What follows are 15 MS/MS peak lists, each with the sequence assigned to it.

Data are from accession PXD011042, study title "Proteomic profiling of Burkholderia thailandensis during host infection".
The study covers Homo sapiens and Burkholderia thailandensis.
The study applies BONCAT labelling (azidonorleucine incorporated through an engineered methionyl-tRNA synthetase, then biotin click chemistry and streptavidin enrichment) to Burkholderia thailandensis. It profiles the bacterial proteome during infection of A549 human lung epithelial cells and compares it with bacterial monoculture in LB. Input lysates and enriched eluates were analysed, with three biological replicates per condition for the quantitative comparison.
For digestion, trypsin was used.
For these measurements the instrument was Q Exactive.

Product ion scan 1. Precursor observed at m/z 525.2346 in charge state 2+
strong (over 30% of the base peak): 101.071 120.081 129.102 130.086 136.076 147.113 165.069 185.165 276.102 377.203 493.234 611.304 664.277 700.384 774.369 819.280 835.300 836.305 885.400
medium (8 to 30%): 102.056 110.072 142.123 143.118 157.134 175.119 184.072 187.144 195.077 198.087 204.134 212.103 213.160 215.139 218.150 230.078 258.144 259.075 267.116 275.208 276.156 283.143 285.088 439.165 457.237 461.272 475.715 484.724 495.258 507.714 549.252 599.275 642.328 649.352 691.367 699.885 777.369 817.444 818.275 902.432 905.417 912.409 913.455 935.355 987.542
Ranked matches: {"M[Oxidation]QYSFTEK": 0.99}
Fragment annotation: 129.102 = y1-H2O, 774.369 = y6, 147.113 = y1, 611.304 = y5, 136.076 = imm(Y), 120.081 = imm(F), 276.102 = b2, 377.203 = y3, 493.234 = prec-CH4SO++, 130.086 = y1-NH3, 885.400 = y7-NH3, 101.071 = imm(Q), 102.056 = imm(E), 258.144 = y2-H2O, 276.156 = y2, 212.103 = b2-CH4SO, 439.165 = b3, 259.075 = b2-NH3, 902.432 = y7

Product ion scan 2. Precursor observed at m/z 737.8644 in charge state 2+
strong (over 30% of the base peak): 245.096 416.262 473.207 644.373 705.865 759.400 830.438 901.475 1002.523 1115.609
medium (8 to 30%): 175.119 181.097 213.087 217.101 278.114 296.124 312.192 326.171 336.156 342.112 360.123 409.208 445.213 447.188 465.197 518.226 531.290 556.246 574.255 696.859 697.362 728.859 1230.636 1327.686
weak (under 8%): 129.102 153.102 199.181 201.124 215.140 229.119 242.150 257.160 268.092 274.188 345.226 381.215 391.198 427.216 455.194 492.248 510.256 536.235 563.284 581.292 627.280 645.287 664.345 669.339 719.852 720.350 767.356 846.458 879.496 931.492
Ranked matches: {"M[Oxidation]PDLTAADLDAAVR": 0.99}
Fragment annotation: 1002.523 = y10, 901.475 = y9, 830.438 = y8, 705.865 = prec-CH4SO++, 416.262 = y4, 759.400 = y7, 245.096 = b2, 644.373 = y6, 1115.609 = y11, 473.207 = b4, 181.097 = b2-CH4SO, 728.859 = prec-H2O++, 360.123 = b3, 1230.636 = y12, 409.208 = b4-CH4SO, 175.119 = y1, 296.124 = b3-CH4SO, 342.112 = b3-H2O, 531.290 = y5, 574.255 = b5, 213.087 = int PD, 1327.686 = y13, 445.213 = a4, 326.171 = int PDL, 556.246 = b5-H2O, 217.101 = a2, 242.150 = int AAV, 664.345 = y13++, 345.226 = y3, 510.256 = b5-CH4SO, 274.188 = y2, 201.124 = int DL-CO, 229.119 = int DL, 455.194 = b4-H2O, 767.356 = b8-CH4SO, 215.140 = int LT, 645.287 = b6, 627.280 = b6-H2O, 427.216 = int PDLT, 581.292 = b6-CH4SO, 257.160 = y2-NH3

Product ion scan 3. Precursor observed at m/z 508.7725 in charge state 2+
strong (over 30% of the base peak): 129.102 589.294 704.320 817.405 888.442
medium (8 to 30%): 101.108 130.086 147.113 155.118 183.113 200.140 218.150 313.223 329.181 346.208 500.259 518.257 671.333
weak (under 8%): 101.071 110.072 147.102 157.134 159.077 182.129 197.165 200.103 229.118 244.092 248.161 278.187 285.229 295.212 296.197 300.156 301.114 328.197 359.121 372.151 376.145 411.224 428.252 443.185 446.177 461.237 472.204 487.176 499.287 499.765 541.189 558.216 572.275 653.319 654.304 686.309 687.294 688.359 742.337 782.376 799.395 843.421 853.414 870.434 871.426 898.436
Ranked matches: {"KAIDAGDQAK": 0.99}
Fragment annotation: 129.102 = y1-H2O, 817.405 = y8, 888.442 = y9, 704.320 = y7, 589.294 = y6, 500.259 = prec-NH3++, 200.140 = b2, 147.113 = y1, 346.208 = y3, 518.257 = y5, 183.113 = b2-NH3, 329.181 = y3-NH3, 130.086 = y1-NH3, 671.333 = b7, 313.223 = b3, 218.150 = y2, 101.108 = a1, 428.252 = b4, 328.197 = y3-H2O, 182.129 = b2-H2O, 295.212 = b3-H2O, 799.395 = b8, 870.434 = b9, 461.237 = y4, 285.229 = a3, 359.121 = int DAGD, 244.092 = int DQ, 654.304 = b7-NH3, 301.114 = int GDQ, 499.765 = prec-H2O++, 499.287 = b5, 372.151 = int AGDQ, 296.197 = b3-NH3, 411.224 = b4-NH3, 101.071 = imm(Q), 687.294 = y7-NH3, 300.156 = int AID, 686.309 = y7-H2O, 229.118 = int ID, 653.319 = b7-H2O, 200.103 = int QA

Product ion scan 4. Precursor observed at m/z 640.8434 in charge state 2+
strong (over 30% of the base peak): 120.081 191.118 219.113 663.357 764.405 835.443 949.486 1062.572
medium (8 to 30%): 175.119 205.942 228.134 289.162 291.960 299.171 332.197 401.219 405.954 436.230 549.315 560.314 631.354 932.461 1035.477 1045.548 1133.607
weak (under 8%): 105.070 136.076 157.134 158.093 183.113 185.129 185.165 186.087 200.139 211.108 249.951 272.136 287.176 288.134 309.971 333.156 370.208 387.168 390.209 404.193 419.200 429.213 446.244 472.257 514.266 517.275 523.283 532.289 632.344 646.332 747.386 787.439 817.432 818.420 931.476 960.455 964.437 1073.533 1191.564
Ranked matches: {"FALNATNLFNR": 0.99}
Fragment annotation: 219.113 = b2, 949.486 = y8, 120.081 = imm(F), 764.405 = y6, 191.118 = a2, 835.443 = y7, 1062.572 = y9, 663.357 = y5, 436.230 = y3, 228.134 = int LN, 549.315 = y4, 932.461 = y8-NH3, 289.162 = y2, 175.119 = y1, 299.171 = int ALN, 1045.548 = y9-NH3, 1133.607 = y10, 332.197 = b3, 157.134 = int AL-CO, 186.087 = int NA, 517.275 = b5, 429.213 = b4-NH3, 158.093 = y1-NH3, 185.129 = int AL, 817.432 = y7-H2O, 200.139 = int LN-CO, 818.420 = y7-NH3, 370.208 = int ALNA, 646.332 = y5-NH3, 747.386 = y6-NH3, 272.136 = y2-NH3, 931.476 = y8-H2O, 446.244 = b4, 532.289 = y4-NH3, 419.200 = y3-NH3

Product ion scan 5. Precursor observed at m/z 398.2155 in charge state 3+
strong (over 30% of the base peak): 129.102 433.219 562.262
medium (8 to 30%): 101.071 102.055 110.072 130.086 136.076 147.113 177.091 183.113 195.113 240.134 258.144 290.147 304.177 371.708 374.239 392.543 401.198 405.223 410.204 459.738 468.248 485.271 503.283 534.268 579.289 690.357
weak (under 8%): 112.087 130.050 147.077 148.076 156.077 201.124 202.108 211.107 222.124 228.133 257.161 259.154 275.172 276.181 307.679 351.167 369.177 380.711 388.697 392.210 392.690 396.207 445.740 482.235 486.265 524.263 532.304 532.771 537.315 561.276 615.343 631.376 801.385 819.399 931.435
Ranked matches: {"RFEEKEVQK": 0.99}
Fragment annotation: 129.102 = y1-H2O, 433.219 = b3, 562.262 = b4, 130.086 = y1-NH3, 147.113 = y1, 401.198 = b6-H2O++, 102.055 = imm(E), 410.204 = b6++, 304.177 = b2, 503.283 = y4, 392.543 = prec-NH3+++, 258.144 = y2-NH3, 534.268 = a4, 405.223 = a3, 690.357 = b5, 459.738 = b7++, 374.239 = y3, 371.708 = y6-H2O++, 485.271 = y4-H2O, 101.071 = imm(Q), 819.399 = b6, 257.161 = y2-H2O, 228.133 = int VQ, 801.385 = b6-H2O, 275.172 = y2, 392.210 = prec-H2O+++, 276.181 = a2, 112.087 = imm(R-NH3), 631.376 = y5, 307.679 = y5-NH3++, 380.711 = y6++

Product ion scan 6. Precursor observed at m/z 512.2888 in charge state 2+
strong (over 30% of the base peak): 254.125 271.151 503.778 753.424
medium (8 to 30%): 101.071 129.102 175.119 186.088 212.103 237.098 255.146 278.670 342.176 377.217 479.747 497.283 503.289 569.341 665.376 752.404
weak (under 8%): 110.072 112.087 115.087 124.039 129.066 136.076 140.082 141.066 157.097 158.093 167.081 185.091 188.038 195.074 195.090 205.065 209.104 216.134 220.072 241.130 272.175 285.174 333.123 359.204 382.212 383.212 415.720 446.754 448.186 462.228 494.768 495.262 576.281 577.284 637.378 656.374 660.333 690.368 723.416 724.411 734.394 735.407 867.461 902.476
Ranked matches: {"NRPSPISPR": 0.99}
Fragment annotation: 753.424 = y7, 254.125 = b2-NH3, 503.778 = prec-NH3++, 271.151 = b2, 255.146 = y2-NH3, 752.404 = b7, 175.119 = y1, 665.376 = b6, 503.289 = prec-H2O++, 569.341 = y5, 377.217 = y7++, 342.176 = y3-NH3, 637.378 = a6, 272.175 = y2, 158.093 = y1-NH3, 112.087 = imm(R-NH3), 656.374 = y6, 446.754 = y8-NH3++, 724.411 = a7, 157.097 = int PS-CO, 734.394 = b7-H2O, 359.204 = y3, 285.174 = y5++, 167.081 = int PS-H2O, 185.091 = int PS

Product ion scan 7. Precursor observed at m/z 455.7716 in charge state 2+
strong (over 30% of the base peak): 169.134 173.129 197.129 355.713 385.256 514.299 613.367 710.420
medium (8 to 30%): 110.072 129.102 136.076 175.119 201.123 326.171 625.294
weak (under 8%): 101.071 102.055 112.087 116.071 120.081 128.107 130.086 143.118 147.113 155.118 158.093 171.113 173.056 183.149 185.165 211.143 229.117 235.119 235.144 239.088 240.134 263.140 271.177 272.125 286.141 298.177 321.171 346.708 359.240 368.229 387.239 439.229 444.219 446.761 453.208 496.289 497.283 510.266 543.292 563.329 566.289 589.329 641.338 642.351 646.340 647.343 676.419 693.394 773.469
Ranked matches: {"TVPVEPLR": 0.99}
Fragment annotation: 355.713 = y6++, 173.129 = a2, 710.420 = y6, 514.299 = y4, 169.134 = int VP-CO, 385.256 = y3, 613.367 = y5, 197.129 = int VP, 201.123 = b2, 175.119 = y1, 326.171 = int PVE, 496.289 = y4-H2O, 368.229 = y3-NH3, 183.149 = int PL-CO, 158.093 = y1-NH3, 693.394 = y6-NH3, 211.143 = int PL, 229.117 = int VE, 112.087 = imm(R-NH3), 102.055 = imm(E), 271.177 = y2-NH3, 298.177 = b3, 346.708 = y6-H2O++

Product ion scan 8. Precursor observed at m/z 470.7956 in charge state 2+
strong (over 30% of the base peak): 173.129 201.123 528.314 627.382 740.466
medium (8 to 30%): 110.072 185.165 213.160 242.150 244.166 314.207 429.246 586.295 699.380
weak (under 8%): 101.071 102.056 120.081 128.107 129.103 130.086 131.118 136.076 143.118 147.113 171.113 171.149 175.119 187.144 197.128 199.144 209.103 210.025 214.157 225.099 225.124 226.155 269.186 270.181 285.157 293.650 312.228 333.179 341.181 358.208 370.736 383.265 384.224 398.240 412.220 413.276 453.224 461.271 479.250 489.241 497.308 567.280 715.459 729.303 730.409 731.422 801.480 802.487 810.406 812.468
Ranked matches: {"TVIVVANPK": 0.99}
Fragment annotation: 173.129 = a2, 201.123 = b2, 740.466 = y7, 627.382 = y6, 528.314 = y5, 185.165 = int VI-CO, 244.166 = y2, 213.160 = int VI, 429.246 = y4, 314.207 = b3, 129.103 = y1-H2O, 358.208 = y3, 341.181 = y3-NH3, 147.113 = y1, 312.228 = int VIV, 285.157 = int VAN, 412.220 = y4-NH3, 226.155 = y2-H2O, 199.144 = int VV, 130.086 = y1-NH3, 383.265 = int IVVA, 384.224 = int VVAN, 143.118 = int VA-CO, 171.149 = int VV-CO, 370.736 = y7++, 171.113 = int VA, 413.276 = b4, 270.181 = int VVA

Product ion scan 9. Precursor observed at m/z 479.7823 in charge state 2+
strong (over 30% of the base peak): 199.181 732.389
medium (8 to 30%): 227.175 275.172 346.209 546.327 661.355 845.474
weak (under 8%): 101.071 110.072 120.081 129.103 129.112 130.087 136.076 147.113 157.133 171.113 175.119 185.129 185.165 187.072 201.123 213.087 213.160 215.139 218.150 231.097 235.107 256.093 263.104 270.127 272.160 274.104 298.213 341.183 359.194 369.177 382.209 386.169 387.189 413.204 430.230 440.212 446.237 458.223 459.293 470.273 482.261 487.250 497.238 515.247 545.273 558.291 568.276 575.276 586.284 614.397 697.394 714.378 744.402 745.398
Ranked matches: {"IIADSIAGAK": 0.99}
Fragment annotation: 732.389 = y8, 199.181 = a2, 227.175 = b2, 346.209 = y4, 845.474 = y9, 275.172 = y3, 661.355 = y7, 546.327 = y6, 129.103 = y1-H2O, 147.113 = y1, 157.133 = int IA-CO, 130.087 = y1-NH3, 218.150 = y2, 459.293 = y5, 274.104 = int ADS, 185.129 = int IA, 714.378 = y8-H2O, 387.189 = int IADS, 187.072 = int AD, 256.093 = int ADS-H2O, 298.213 = b3, 201.123 = y2-NH3, 272.160 = int SIA, 482.261 = b5-H2O

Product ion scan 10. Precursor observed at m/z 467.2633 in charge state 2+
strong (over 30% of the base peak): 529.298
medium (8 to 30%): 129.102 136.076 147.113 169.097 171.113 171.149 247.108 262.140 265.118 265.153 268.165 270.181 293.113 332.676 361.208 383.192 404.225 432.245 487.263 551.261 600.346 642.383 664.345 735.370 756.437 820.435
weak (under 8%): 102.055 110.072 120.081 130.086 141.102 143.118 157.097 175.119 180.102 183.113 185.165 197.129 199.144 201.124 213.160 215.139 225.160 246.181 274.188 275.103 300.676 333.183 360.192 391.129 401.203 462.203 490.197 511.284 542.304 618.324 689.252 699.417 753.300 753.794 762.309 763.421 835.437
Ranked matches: {"IGVLM[Oxidation]ASAR": 0.99}
Fragment annotation: 551.261 = y5, 664.345 = y6, 600.346 = y6-CH4SO, 820.435 = y8, 756.437 = y8-CH4SO, 404.225 = y4, 171.113 = b2, 487.263 = y5-CH4SO, 270.181 = b3, 332.676 = y6++, 175.119 = y1, 699.417 = y7-CH4SO, 300.676 = y6-CH4SO++, 143.118 = a2

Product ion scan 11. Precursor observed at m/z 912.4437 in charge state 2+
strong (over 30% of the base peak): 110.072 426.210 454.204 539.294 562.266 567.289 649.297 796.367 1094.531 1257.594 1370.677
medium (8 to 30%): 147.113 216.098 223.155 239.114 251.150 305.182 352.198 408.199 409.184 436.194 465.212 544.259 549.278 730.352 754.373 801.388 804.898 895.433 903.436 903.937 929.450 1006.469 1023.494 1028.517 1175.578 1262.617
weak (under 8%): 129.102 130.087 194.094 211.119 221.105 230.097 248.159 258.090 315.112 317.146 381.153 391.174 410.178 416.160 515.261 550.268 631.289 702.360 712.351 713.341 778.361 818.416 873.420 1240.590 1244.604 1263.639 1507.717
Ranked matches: {"TNTHIYAQVFSPC[Carbamidomethyl]GTK": 0.99}
Fragment annotation: 454.204 = b4, 562.266 = y5, 1257.594 = y11, 567.289 = b5, 649.297 = y6, 796.367 = y7, 1094.531 = y10, 110.072 = imm(H), 426.210 = a4, 539.294 = a5, 1370.677 = y12, 730.352 = b6, 1023.494 = y9, 895.433 = y8, 801.388 = b7, 436.194 = b4-H2O, 1028.517 = b9, 929.450 = b8, 754.373 = y13++, 903.937 = prec-H2O++ iso1, 305.182 = y3, 239.114 = int TH, 216.098 = b2, 251.150 = int HI, 223.155 = int HI-CO, 1006.469 = y9-NH3, 1175.578 = b10, 549.278 = b5-H2O, 465.212 = y4, 352.198 = int THI, 1262.617 = b11, 903.436 = prec-H2O++, 804.898 = y14++, 147.113 = y1, 544.259 = y5-H2O, 211.119 = int TH-CO, 248.159 = y2, 416.160 = int PC[Carbamidomethyl]GT, 550.268 = b5-NH3, 258.090 = int PC[Carbamidomethyl], 1244.604 = b11-H2O, 129.102 = y1-H2O, 317.146 = b3, 315.112 = int PC[Carbamidomethyl]G, 631.289 = y6-H2O, 130.087 = y1-NH3, 778.361 = y7-H2O, 221.105 = int TH-H2O, 515.261 = int THIY, 702.360 = a6, 230.097 = int PC[Carbamidomethyl]-CO

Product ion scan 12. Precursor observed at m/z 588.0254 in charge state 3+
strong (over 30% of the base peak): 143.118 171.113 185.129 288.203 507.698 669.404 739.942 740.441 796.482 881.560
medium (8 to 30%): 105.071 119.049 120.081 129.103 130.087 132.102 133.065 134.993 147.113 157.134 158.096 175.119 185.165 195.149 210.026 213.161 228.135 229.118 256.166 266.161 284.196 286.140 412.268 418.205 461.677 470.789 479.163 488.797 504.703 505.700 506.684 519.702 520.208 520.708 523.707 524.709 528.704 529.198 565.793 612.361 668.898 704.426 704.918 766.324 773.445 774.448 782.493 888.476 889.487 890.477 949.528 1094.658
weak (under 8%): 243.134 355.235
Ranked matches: {"AVLAALENVVLGSIHKK": 0.99}
Fragment annotation: 143.118 = a2, 171.113 = b2, 669.404 = y6, 796.482 = y15++, 740.441 = y14++ iso1, 739.942 = y14++, 881.560 = y8, 704.426 = y13++, 782.493 = y7, 256.166 = int LAA, 284.196 = b3, 129.103 = y1-H2O, 1094.658 = y10, 412.268 = y3, 147.113 = y1, 668.898 = y12++, 612.361 = y11++, 130.087 = y1-NH3, 355.235 = b4

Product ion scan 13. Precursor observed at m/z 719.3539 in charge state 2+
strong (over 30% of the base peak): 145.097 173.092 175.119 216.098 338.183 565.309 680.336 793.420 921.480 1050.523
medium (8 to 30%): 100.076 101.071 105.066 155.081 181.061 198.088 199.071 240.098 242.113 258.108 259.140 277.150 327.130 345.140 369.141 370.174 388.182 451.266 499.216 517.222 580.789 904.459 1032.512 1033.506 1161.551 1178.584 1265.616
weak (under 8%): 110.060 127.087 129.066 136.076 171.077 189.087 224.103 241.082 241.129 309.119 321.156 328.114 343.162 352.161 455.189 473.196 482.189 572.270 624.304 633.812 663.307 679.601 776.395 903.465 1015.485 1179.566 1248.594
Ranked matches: {"ATSQEQLDNIYR": 0.99}
Fragment annotation: 793.420 = y6, 921.480 = y7, 1050.523 = y8, 680.336 = y5, 565.309 = y4, 338.183 = y2, 216.098 = int SQ, 173.092 = b2, 175.119 = y1, 145.097 = a2, 1265.616 = y10, 242.113 = b3-H2O, 345.140 = int SQE, 580.789 = y9-H2O++, 451.266 = y3, 258.108 = int QE, 101.071 = imm(Q), 904.459 = y7-NH3, 155.081 = b2-H2O, 1178.584 = y9, 1032.512 = y8-H2O, 517.222 = b5, 198.088 = int SQ-H2O, 1161.551 = y9-NH3, 370.174 = b4-H2O, 327.130 = int SQE-H2O, 388.182 = b4, 499.216 = b5-H2O, 240.098 = int QE-H2O, 624.304 = y10-H2O++, 473.196 = int SQEQ, 903.465 = y7-H2O, 321.156 = y2-NH3, 136.076 = imm(Y), 663.307 = y5-NH3, 171.077 = int TS-H2O, 343.162 = int LDN, 1248.594 = y10-NH3, 189.087 = int TS, 776.395 = y6-NH3

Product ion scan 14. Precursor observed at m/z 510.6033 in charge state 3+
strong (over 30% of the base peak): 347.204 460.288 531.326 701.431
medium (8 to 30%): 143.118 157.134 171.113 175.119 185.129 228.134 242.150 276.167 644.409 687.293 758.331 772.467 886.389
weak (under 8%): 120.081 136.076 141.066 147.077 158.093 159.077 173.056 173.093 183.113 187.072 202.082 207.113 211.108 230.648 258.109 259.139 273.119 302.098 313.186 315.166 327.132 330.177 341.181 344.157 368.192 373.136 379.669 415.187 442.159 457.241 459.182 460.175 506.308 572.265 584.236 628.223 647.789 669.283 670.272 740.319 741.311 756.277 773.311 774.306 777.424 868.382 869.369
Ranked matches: {"INSAADDAAGLAIATR": 0.99}
Fragment annotation: 531.326 = y5, 460.288 = y4, 701.431 = y7, 347.204 = y3, 175.119 = y1, 772.467 = y8, 143.118 = int GL-CO, 157.134 = int LA-CO, 276.167 = y2, 687.293 = b7, 644.409 = y6, 886.389 = b10, 228.134 = b2, 185.129 = int LA, 758.331 = b8, 171.113 = int GL, 242.150 = int AGL, 869.369 = b10-NH3, 330.177 = y3-NH3, 259.139 = y2-NH3, 741.311 = b8-NH3, 159.077 = int SA, 740.319 = b8-H2O, 373.136 = int AADD, 187.072 = int AD, 302.098 = int ADD, 868.382 = b10-H2O, 344.157 = int NSAA, 669.283 = b7-H2O, 158.093 = y1-NH3, 202.082 = int NS, 230.648 = y4++, 211.108 = b2-NH3, 670.272 = b7-NH3, 258.109 = int AAD, 273.119 = int NSA, 315.166 = b3, 368.192 = b4-H2O, 173.093 = int AT, 457.241 = b5, 313.186 = int AAGL, 141.066 = int SA-H2O, 572.265 = b6

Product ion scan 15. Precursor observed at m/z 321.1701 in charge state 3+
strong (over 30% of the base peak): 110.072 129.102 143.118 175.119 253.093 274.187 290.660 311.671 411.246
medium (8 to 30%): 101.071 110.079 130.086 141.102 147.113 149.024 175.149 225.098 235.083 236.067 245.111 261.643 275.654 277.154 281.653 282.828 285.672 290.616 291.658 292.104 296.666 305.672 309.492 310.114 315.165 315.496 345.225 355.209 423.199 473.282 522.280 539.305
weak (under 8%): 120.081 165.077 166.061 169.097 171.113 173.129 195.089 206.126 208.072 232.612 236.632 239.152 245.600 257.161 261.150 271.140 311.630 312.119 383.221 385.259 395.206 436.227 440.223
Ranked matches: {"DHGIQHVR": 0.99}
Fragment annotation: 110.072 = imm(H), 253.093 = b2, 411.246 = y3, 175.119 = y1, 274.187 = y2, 282.828 = y7+++, 539.305 = y4, 522.280 = y4-NH3, 310.114 = b3, 355.209 = y6++, 101.071 = imm(Q), 225.098 = a2, 423.199 = b4, 261.643 = y4-NH3++, 315.496 = prec-NH3+++, 235.083 = b2-H2O, 315.165 = prec-H2O+++, 292.104 = b3-H2O, 206.126 = y3++, 436.227 = int HGIQ, 257.161 = y2-NH3, 395.206 = a4